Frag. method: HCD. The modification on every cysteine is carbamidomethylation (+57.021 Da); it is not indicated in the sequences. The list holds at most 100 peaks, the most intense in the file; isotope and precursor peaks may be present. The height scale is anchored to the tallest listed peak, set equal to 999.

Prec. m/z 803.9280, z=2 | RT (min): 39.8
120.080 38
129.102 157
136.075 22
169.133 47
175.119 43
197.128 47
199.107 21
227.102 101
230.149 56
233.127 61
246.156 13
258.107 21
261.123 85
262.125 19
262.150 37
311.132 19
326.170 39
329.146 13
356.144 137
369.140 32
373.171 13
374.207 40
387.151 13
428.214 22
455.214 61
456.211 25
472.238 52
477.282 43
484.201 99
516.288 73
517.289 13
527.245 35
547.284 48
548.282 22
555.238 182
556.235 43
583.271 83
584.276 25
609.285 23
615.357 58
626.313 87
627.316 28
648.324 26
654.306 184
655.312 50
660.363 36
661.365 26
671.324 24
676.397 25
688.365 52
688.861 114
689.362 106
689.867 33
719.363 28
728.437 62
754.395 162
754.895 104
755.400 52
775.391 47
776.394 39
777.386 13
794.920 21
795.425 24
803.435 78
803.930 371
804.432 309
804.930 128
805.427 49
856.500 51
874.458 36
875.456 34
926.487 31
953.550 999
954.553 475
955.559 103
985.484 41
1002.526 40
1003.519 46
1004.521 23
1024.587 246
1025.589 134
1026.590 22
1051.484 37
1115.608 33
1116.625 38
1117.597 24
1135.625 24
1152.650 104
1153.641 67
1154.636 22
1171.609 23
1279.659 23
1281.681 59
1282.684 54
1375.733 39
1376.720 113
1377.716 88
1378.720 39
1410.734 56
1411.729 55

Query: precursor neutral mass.
A neutral mass of 1605.841 Da follows from (m/z − 1.00728) × 2.

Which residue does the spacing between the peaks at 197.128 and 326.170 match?
Spacing 129.042 -> glutamate (E), residue mass 129.043.

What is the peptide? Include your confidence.
VPEEQAPGALVGNVAR
Probability correct: 99%

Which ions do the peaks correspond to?
169.13 a2, 175.12 y1, 197.13 b2, 199.11 int(PE-CO), 227.10 int(PE), 246.16 y2, 258.11 int(EQ), 311.13 int(EQA-H2O), 326.17 b3, 329.15 int(EQA), 356.14 int(PEE), 369.14 int(EEQ-H2O), 387.15 int(EEQ), 455.21 b4, 477.28 y10++, 484.20 int(PEEQ), 516.29 y5, 517.29 y5 13C, 555.24 int(PEEQA), 583.27 b5, 584.28 b5 13C, 615.36 y6, 626.31 a6, 627.32 a6 13C, 654.31 b6, 655.31 b6 13C, 728.44 y7, 754.40 y15++, 754.90 y15++ 13C, 755.40 y15++ 13C2, 794.92 precursor-H2O++, 795.43 precursor-NH3++, 803.93 precursor++, 804.43 precursor++ 13C, 804.93 precursor++ 13C2, 805.43 precursor++ 13C3, 856.50 y9, 953.55 y10, 954.55 y10 13C, 955.56 y10 13C2, 1024.59 y11, 1025.59 y11 13C, 1026.59 y11 13C2, 1135.63 y12-NH3, 1152.65 y12, 1281.68 y13, 1282.68 y13 13C, 1410.73 y14, 1411.73 y14 13C

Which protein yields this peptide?
Protocadherin alpha-C2 (PCDHAC2, Q9Y5I4), residues 48 to 63.

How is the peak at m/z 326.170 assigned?
You are looking at b3 at m/z 326.170, which corresponds to the first 3 residues (VPE), charge 1+.

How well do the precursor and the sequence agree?
The calculated m/z is 803.9310, so the error is -3.7 ppm.